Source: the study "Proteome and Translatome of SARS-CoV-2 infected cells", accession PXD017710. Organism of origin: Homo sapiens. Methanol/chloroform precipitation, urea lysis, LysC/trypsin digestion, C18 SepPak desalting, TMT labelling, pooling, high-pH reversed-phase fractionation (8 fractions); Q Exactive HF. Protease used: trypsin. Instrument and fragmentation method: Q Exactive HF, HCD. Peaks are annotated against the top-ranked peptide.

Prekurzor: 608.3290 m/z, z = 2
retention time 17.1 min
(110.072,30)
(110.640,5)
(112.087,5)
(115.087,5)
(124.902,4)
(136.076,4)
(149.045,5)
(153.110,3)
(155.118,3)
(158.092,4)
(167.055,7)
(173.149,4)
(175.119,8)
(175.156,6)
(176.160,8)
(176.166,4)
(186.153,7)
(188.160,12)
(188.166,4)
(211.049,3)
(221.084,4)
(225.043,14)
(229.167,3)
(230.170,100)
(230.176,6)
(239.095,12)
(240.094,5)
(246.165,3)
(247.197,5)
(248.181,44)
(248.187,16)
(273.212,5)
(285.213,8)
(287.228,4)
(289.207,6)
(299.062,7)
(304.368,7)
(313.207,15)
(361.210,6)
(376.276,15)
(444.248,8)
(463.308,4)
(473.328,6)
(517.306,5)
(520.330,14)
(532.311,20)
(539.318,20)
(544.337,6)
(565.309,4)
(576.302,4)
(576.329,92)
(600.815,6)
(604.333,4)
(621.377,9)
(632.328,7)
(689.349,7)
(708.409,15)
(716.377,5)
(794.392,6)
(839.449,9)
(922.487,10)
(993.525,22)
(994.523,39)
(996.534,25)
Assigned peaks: 376.276 = y1 +K[TMT6plex]; 463.308 = y2 +S; 520.330 = y3 +G; 621.377 = y4 +T; 708.409 = y5 +S; 839.449 = y6 +M; 444.248 = b2-CH4SO; 632.328 = b4-CH4SO; 689.349 = b5-CH4SO; 576.329 = precursor-CH4SO++; 230.170 = whole tag
Candidate peptides:
  [TMT6plex]-M[Oxidation]MSTGSK[TMT6plex] 55%
  [TMT6plex]-MM[Oxidation]STGSK[TMT6plex] 35%
Protein: Carboxypeptidase D (CPD, O75976)
Location: 1350-1356
Precursor neutral mass: 1214.643 Da